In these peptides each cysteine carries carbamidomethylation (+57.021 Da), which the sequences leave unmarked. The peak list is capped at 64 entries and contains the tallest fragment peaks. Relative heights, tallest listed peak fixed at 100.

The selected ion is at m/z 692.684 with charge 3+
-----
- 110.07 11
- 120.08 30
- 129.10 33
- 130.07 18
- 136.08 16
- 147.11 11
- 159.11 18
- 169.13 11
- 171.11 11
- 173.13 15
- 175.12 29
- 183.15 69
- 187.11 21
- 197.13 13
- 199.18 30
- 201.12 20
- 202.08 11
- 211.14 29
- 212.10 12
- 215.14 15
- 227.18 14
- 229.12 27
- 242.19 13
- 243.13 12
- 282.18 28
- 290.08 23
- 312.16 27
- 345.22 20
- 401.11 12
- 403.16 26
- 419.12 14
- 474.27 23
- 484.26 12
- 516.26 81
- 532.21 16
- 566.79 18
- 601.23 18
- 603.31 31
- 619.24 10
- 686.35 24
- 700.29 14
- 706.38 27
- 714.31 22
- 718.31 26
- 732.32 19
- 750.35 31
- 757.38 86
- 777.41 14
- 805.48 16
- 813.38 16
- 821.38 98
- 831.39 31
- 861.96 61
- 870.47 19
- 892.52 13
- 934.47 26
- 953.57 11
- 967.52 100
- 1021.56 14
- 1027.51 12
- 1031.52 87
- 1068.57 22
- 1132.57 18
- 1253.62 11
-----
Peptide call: VSIECELITPIAM[Oxidation]EEGLR
How sure: near certain
Modifications: oxidation on M13 | Chemical formula: C88H150N22O31S2 | Matched intensity: 58% | Bond coverage: 12 of 17 | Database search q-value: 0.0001 | Protein: Elongation factor Tu (tuf, A0A857DGL7) | Residues the ladder does not order: V1-S2, I3-E6, G16-L17
Labelled peaks: y9-CH4SO = 967.52 | y7 = 821.38 | y9 = 1031.52 | y7-CH4SO = 757.38 | y9^2+ = 516.26 | y5 = 603.31 | y6 = 750.35 | b7 = 831.39 | y1 = 175.12 | b3-H2O = 282.18 | y8 = 934.47 | b6 = 718.31 | internal IEC = 403.16 | y6-CH4SO = 686.35 | y4 = 474.27 | y10-CH4SO = 1068.57 | b2 = 187.11 | y3 = 345.22 | y8-CH4SO = 870.47 | y10 = 1132.57 | y10^2+ = 566.79 | a2 = 159.11 | internal IECE = 532.21 | b7-H2O = 813.38 | b6-H2O = 700.29 | internal ECE = 419.12 | internal ECE-H2O = 401.11 | b9-H2O = 1027.51 | y9-CH4SO^2+ = 484.26

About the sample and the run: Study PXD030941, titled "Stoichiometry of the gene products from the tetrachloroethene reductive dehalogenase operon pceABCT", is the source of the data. The analysed material came from Dehalobacter restrictus. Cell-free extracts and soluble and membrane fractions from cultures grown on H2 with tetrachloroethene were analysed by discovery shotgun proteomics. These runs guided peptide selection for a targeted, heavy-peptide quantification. Protein cleavage by trypsin. Mass spectrometer: Orbitrap Exploris 480. Fragmentation method: HCD.